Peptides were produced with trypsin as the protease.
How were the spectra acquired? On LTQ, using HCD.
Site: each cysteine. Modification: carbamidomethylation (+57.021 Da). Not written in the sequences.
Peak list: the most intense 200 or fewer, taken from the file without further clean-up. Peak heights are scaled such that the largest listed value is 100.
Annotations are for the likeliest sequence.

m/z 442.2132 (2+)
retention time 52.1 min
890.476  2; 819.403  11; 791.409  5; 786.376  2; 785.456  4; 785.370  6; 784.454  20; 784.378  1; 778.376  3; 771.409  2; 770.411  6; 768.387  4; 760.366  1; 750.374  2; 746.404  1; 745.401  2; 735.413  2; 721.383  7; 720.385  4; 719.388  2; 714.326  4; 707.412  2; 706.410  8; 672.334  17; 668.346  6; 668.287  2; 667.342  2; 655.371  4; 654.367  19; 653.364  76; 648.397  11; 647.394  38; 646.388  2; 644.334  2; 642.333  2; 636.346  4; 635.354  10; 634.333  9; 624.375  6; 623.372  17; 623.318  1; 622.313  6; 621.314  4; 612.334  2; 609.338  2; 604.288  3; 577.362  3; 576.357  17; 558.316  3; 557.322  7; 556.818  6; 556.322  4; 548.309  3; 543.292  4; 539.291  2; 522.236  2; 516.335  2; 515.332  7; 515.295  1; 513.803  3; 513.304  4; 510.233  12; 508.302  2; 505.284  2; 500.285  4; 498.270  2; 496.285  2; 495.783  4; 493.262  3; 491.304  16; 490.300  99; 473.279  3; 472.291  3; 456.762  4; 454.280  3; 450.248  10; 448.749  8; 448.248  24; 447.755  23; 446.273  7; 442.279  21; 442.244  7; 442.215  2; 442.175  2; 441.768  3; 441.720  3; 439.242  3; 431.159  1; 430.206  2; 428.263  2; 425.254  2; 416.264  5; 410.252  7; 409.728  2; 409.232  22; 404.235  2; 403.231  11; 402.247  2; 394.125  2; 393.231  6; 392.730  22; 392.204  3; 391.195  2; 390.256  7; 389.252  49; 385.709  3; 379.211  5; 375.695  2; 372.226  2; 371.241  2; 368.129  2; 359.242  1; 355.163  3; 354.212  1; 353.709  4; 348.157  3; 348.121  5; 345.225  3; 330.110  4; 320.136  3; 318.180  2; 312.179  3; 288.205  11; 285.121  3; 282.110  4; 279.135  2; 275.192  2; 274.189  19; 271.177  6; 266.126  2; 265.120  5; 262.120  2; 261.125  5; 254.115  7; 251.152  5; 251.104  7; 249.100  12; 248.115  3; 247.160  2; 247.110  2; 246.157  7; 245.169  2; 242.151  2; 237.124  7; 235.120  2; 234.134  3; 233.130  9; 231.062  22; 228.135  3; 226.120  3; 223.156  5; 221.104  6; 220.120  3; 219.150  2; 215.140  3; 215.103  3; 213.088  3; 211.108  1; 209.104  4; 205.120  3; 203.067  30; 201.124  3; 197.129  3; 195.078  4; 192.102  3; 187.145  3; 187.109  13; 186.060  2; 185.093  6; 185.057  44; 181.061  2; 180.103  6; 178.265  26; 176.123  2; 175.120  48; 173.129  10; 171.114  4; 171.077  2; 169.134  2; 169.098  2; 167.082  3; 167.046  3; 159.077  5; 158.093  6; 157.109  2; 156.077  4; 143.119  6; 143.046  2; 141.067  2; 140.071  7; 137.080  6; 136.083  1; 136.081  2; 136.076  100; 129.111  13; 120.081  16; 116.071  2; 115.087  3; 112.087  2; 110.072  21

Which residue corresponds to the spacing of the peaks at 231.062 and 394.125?
That is a gap of 163.063, so it matches tyrosine (Y) (residue mass 163.063).

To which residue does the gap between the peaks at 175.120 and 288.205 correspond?
The two peaks differ by 113.085; this matches leucine or isoleucine (L/I), residue mass 113.084.

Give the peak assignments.
175.120 is y1 | 288.205 is y2 | 389.252 is y3 | 490.300 is y4 | 653.364 is y5 | 768.387 is y6 | 231.062 is b2 | 394.125 is b3 | 157.109 is y1-H2O | 158.093 is y1-NH3 | 271.177 is y2-NH3 | 371.241 is y3-H2O | 372.226 is y3-NH3 | 472.291 is y4-H2O | 473.279 is y4-NH3 | 635.354 is y5-H2O | 318.180 is y5-H2O 2+ | 750.374 is y6-H2O | 375.695 is y6-H2O 2+ | 203.067 is a2 | 442.215 is prec 2+ | 112.087 is immonium R-NH3 | 136.076 is immonium Y | 137.080 is immonium Y isotope | 176.123 is y1 isotope | 390.256 is y3 isotope | 491.304 is y4 isotope | 654.367 is y5 isotope | 655.371 is y5 2nd isotope

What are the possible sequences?
#1 DDYTTIR (99%)

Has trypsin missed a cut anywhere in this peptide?
No, none.

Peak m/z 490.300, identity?
The ion y4 gives the peak at m/z 490.300; it corresponds to the last 4 residues (TTIR), charge 1+.